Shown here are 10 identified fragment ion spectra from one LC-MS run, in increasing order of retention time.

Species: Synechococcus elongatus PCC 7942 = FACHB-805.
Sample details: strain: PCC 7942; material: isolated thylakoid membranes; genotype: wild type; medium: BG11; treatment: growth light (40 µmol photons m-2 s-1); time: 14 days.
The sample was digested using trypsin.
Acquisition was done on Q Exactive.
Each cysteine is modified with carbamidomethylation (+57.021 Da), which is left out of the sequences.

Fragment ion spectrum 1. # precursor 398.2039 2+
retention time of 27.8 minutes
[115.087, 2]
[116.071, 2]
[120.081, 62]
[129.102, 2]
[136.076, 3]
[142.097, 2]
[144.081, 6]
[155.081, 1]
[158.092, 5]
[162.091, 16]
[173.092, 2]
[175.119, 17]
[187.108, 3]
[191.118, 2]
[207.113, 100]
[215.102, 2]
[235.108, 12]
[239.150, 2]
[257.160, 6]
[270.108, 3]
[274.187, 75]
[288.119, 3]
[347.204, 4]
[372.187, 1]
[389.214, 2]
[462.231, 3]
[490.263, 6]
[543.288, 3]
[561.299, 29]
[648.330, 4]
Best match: SFATDVR, almost certain, 98%
Species: Synechococcus elongatus
Explained peaks:
mz,ion
207.113,a2
274.187,y2
120.081,immonium F
561.299,y5
175.119,y1
235.108,b2
490.263,y4
257.160,y2-17
158.092,y1-17
288.119,int. ATD
543.288,y5-18
270.108,int. ATD-18
187.108,int. DV-28
389.214,y3
173.092,int. AT
215.102,int. DV
155.081,int. AT-18
372.187,y3-17

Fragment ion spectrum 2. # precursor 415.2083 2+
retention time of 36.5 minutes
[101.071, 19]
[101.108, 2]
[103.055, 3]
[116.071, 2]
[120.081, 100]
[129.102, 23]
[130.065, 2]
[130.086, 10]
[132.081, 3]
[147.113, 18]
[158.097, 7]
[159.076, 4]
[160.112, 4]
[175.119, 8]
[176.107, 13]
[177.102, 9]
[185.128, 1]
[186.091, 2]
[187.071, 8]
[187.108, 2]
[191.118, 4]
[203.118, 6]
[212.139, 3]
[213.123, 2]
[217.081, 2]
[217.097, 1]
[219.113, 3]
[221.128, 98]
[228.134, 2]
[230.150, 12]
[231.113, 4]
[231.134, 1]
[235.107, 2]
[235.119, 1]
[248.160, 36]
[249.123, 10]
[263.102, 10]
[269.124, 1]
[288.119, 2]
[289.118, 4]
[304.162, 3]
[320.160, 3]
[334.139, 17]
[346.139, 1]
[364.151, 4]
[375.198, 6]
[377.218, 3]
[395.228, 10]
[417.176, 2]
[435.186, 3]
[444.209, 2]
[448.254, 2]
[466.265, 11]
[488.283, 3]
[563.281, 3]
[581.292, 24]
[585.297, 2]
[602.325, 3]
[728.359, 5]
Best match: TFDAFTK, almost certain, 99%
Explained peaks:
mz,ion
120.081,immonium F
221.128,a2
248.160,y2
581.292,y5
129.102,y1-18
147.113,y1
334.139,int. FDA
230.150,y2-18
466.265,y4
249.123,b2
395.228,y3
130.086,y1-17
263.102,int. FD
187.071,int. DA
728.359,y6
159.076,int. DA-28
191.118,int. AF-28
231.113,b2-18
364.151,b3
435.186,b4
563.281,y5-18
377.218,y3-18
320.160,int. AFT
219.113,int. AF
235.107,int. FD-28
101.108,immonium K
448.254,y4-18
417.176,b4-18
231.134,y2-17
346.139,b3-18

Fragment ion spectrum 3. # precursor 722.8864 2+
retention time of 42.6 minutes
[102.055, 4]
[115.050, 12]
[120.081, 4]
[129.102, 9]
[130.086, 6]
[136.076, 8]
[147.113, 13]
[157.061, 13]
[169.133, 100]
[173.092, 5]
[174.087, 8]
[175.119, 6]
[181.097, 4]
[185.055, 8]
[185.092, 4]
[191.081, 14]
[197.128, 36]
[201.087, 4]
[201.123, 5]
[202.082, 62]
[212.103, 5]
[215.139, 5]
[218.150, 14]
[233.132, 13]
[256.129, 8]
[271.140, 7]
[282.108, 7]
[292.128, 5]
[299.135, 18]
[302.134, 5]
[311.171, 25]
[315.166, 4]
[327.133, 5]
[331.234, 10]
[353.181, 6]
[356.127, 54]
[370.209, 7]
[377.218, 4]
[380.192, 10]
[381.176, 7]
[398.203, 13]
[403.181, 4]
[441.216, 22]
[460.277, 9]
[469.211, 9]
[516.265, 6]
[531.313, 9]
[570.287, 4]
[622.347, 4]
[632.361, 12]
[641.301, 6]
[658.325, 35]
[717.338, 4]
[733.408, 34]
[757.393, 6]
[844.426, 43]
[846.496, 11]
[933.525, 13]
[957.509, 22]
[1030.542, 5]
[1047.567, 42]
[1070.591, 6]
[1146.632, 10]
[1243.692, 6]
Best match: SNPVNSITTAELAK, almost certain, 99%
Species: Synechococcus elongatus
Explained peaks:
mz,ion
202.082,b2
1047.567,y10
733.408,y7
311.171,int. NPV
299.135,b3
218.150,y2
147.113,y1
933.525,y9
398.203,b4
632.361,y6
846.496,y8
380.192,b4-18
331.234,y3
1146.632,y11
531.313,y5
129.102,y1-18
460.277,y4
185.055,b2-17
174.087,a2
282.108,b3-17
370.209,a4
381.176,b4-17
271.140,a3
1243.692,y12
130.086,y1-17
302.134,int. TAE
201.123,y2-17
1030.542,y10-17
315.166,int. NSI
403.181,int. TTAE
622.347,y12(2+)
102.055,immonium E

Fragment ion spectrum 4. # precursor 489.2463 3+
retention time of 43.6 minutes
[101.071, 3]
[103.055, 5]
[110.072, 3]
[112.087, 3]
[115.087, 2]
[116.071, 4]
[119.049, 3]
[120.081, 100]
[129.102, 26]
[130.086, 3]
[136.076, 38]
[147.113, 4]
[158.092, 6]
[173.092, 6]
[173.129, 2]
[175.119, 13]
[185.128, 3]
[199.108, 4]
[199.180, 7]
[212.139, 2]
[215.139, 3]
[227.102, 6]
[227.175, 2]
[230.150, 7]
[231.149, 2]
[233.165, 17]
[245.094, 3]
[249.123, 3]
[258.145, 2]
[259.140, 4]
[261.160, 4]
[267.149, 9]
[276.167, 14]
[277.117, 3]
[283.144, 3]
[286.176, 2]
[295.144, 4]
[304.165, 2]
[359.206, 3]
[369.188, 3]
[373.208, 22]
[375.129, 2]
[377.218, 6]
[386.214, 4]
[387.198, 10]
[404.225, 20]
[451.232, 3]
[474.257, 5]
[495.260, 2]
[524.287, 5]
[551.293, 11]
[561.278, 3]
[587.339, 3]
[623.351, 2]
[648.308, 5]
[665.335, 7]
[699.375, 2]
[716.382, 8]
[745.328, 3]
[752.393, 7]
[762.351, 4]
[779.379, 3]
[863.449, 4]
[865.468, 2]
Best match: TKFFYNNFQTR, almost certain, 99%
Explained peaks:
mz,ion
120.081,immonium F
136.076,immonium Y
404.225,y3
276.167,y2
175.119,y1
551.293,y4
387.198,y3-17
267.149,int. FF-28
230.150,b2
665.335,y5
158.092,y1-17
377.218,b3
648.308,y5-17
524.287,b4
295.144,int. FF
762.351,y6-17
259.140,y2-17
386.214,y3-18
359.206,b3-18
112.087,immonium R-17
779.379,y6
101.071,immonium Q
212.139,b2-18

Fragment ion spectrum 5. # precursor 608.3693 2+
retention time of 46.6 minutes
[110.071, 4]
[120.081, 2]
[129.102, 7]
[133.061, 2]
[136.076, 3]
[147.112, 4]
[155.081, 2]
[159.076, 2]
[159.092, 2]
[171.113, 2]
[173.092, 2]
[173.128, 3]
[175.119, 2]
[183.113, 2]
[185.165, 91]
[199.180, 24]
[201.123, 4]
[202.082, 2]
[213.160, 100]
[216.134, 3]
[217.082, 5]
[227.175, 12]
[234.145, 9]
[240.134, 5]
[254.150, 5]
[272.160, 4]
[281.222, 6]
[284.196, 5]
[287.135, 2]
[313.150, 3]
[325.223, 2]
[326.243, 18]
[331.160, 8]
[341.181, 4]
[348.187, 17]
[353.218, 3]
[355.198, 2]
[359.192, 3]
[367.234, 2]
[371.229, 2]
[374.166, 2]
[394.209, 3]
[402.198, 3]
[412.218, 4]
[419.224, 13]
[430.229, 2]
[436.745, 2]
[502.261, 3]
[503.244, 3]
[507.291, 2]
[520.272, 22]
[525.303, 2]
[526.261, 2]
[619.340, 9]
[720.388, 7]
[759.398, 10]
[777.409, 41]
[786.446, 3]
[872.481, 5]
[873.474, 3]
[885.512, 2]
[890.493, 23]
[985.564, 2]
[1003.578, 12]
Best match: LVILGTVTANSK, almost certain, 99%
Explained peaks:
mz,ion
213.160,b2
185.165,a2
777.409,y8
199.180,int. IL-28
890.493,y9
520.272,y5
326.243,b3
348.187,y3
419.224,y4
1003.578,y10
227.175,int. IL
759.398,y8-18
234.145,y2
619.340,y6
331.160,y3-17
129.102,y1-18
720.388,y7
254.150,int. LGT-18
284.196,int. ILG
872.481,y9-18
147.112,y1
201.123,int. TV
272.160,int. LGT
502.261,y5-18
402.198,y4-17
873.474,y9-17
173.128,int. TV-28
216.134,y2-18
359.192,int. GTVT
503.244,y5-17
374.166,int. TANS
159.076,int. GT
173.092,int. TA
436.745,y9-18(2+)
183.113,int. TV-18
287.135,int. TAN
171.113,int. LG
985.564,y10-18
371.229,int. LGTV
202.082,int. NS
155.081,int. TA-18

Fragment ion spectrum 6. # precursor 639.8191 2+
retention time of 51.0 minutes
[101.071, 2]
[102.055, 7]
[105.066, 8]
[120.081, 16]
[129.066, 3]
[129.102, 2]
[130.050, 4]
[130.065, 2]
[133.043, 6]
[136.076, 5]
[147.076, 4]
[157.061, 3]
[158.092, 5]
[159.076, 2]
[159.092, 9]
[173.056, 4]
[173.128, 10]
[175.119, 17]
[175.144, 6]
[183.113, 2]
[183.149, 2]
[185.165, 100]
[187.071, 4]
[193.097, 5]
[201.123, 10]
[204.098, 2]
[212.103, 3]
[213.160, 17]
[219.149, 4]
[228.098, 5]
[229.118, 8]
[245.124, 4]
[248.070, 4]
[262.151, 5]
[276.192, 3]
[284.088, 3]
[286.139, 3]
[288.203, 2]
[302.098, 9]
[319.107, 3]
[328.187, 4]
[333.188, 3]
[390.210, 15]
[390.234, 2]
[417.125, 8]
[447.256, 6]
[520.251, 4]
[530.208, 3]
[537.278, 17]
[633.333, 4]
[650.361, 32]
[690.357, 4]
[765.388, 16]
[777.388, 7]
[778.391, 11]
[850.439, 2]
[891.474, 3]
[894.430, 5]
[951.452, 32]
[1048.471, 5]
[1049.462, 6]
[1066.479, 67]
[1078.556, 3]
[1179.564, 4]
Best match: VIDGEDLFGASR, almost certain, 99%
Explained peaks:
mz,ion
185.165,a2
1066.479,y10
951.452,y9
650.361,y6
213.160,b2
537.278,y5
175.119,y1
765.388,y7
120.081,immonium F
390.210,y4
201.123,int. ID-28
302.098,int. DGE
417.125,int. DGED
229.118,int. ID
102.055,immonium E
1049.462,y10-17
262.151,y2
1048.471,y10-18
894.430,y8
158.092,y1-17
187.071,int. GE
1179.564,y11
633.333,y6-17
328.187,b3
245.124,y2-17
173.056,int. DG
520.251,y5-17
284.088,int. DGE-18
333.188,y3
129.066,int. GA
286.139,int. IDG
159.076,int. AS
101.071,int. GA-28

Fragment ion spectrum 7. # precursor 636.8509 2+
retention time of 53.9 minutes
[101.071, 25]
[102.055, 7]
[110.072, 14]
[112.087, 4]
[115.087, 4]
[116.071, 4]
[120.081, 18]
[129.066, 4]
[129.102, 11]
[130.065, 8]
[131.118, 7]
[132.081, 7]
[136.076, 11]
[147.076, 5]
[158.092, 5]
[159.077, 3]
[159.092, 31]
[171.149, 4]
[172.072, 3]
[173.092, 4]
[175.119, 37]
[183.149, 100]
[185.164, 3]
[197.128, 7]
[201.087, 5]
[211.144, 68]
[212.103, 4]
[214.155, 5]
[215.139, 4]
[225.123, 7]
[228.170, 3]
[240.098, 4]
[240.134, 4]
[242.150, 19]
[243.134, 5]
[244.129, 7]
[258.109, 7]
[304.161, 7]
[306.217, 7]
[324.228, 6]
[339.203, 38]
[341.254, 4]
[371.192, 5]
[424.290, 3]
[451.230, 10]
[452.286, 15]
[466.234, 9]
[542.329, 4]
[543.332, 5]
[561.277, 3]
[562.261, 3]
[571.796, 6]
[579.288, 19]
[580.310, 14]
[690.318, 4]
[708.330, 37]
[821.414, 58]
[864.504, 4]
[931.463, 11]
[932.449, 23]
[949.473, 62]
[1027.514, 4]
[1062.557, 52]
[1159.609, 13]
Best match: LPLQIEQFER, almost certain, 99%
Species: Synechococcus elongatus
Explained peaks:
mz,ion
183.149,a2
211.144,b2
949.473,y7
821.414,y6
1062.557,y8
339.203,int. PLQ
175.119,y1
708.330,y5
101.071,immonium Q
932.449,y7-17
579.288,y4
242.150,int. LQ
120.081,immonium F
452.286,b4
580.310,y9(2+)
1159.609,y9
931.463,y7-18
451.230,y3
466.234,y7-18(2+)
102.055,immonium E
225.123,int. IE-18
258.109,int. EQ
304.161,y2
306.217,b3-18
571.796,y9-17(2+)
324.228,b3
158.092,y1-17
243.134,int. IE
214.155,int. LQ-28
371.192,int. QIE
240.098,int. EQ-18
690.318,y5-18
112.087,immonium R-17
215.139,int. IE-28
424.290,a4
562.261,y4-17
561.277,y4-18

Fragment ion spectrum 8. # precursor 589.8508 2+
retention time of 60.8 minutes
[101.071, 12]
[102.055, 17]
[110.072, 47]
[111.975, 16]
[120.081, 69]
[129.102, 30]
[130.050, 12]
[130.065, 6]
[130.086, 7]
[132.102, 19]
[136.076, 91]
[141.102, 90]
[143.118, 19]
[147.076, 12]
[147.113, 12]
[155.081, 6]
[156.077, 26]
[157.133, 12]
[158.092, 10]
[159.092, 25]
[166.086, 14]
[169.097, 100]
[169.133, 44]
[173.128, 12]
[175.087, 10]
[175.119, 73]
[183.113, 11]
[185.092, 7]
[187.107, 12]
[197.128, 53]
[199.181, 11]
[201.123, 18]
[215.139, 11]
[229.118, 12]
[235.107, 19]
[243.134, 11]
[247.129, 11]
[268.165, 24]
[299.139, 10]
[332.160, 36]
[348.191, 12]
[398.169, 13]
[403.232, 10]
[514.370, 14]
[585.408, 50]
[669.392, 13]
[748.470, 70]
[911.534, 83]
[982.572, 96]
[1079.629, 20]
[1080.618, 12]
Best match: VPAYYALIIR, almost certain, 99%
Explained peaks:
mz,ion
169.097,int. PA
982.572,y8
136.076,immonium Y
141.102,int. PA-28
911.534,y7
175.119,y1
748.470,y6
197.128,b2
585.408,y5
169.133,a2
332.160,int. PAY
268.165,b3
1079.629,y9
235.107,int. AY
514.370,y4
398.169,int. AYY
348.191,int. YAL
158.092,y1-17

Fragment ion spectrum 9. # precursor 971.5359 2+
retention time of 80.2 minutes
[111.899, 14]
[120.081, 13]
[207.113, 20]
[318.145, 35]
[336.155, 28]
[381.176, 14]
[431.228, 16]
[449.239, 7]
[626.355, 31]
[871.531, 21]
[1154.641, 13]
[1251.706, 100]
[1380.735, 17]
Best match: SFTLLEPPADLLSQALAR, highly likely, 90%
Species: Synechococcus elongatus
Explained peaks:
mz,ion
1251.706,y12
318.145,b3-18
626.355,y12(2+)
336.155,b3
871.531,y8
207.113,a2
1380.735,y13
431.228,b4-18
381.176,int. PPAD
120.081,immonium F
1154.641,y11
449.239,b4

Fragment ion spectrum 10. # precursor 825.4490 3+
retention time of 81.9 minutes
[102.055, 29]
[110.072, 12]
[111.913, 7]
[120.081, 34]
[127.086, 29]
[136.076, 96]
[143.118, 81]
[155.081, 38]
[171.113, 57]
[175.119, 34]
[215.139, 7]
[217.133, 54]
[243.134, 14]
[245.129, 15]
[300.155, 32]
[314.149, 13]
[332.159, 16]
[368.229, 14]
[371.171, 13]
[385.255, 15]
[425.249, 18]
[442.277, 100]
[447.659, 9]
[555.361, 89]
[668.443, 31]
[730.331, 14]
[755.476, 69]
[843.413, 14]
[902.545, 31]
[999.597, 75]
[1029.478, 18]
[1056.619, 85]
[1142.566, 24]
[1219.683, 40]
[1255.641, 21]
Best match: GLEIGM[Oxidation]AHGFLLYGPFSILGPLR, almost certain, 98%
Species: Synechococcus elongatus
Explained peaks:
mz,ion
442.277,y4
136.076,immonium Y
555.361,y5
1056.619,y10
143.118,a2
999.597,y9
755.476,y7
171.113,b2
217.133,int. PF-28
1219.683,y11
155.081,int. GP
120.081,immonium F
175.119,y1
300.155,b3
902.545,y8
668.443,y6
102.055,immonium E
127.086,int. GP-28
1142.566,b11
1255.641,b12
425.249,y4-17
1029.478,b10
332.159,int. PFS
385.255,y3
245.129,int. PF
368.229,y3-17
243.134,int. LE
314.149,int. PFS-18
110.072,immonium H
215.139,int. LE-28